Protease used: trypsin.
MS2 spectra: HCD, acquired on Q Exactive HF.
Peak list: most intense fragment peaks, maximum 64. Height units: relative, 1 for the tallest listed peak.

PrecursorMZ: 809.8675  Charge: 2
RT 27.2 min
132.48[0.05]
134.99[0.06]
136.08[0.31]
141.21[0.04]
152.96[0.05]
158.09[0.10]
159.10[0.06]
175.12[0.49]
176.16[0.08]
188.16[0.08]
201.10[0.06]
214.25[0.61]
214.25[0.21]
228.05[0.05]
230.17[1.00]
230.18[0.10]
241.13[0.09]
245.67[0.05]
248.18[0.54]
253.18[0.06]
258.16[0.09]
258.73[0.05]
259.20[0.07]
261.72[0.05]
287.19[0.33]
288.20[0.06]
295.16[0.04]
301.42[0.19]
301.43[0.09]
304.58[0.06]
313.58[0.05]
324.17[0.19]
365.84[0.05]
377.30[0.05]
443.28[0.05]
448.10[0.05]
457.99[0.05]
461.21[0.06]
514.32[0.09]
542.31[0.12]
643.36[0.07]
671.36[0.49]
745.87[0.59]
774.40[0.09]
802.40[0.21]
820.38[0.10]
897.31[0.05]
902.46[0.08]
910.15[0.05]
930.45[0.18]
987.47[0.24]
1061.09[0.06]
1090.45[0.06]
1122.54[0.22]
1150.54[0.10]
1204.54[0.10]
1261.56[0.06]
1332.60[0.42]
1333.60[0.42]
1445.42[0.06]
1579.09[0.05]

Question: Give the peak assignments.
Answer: Y immonium at 136.08; y1-NH3 at 158.09; y1 at 175.12; tag ion at 230.17; y2-CH4SO at 258.16; a1 at 259.20; b1 at 287.19; a3 at 443.28; a4 at 514.32; b4 at 542.31; a5 at 643.36; b5 at 671.36; a6 at 774.40; b6 at 802.40; a7 at 902.46; b7 at 930.45; b8 at 987.47; a9 at 1122.54; b9 at 1150.54

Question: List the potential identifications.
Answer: [TMT6plex]-GPSAEMQGYM[Oxidation]M[Oxidation]R
ID confidence: 0.99

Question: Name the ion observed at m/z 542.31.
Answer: The m/z 542.31 peak is b4, meaning the first 4 residues (GPSA), charge 1+.

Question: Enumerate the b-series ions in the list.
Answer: b1, b4, b5, b6, b7, b8 and b9.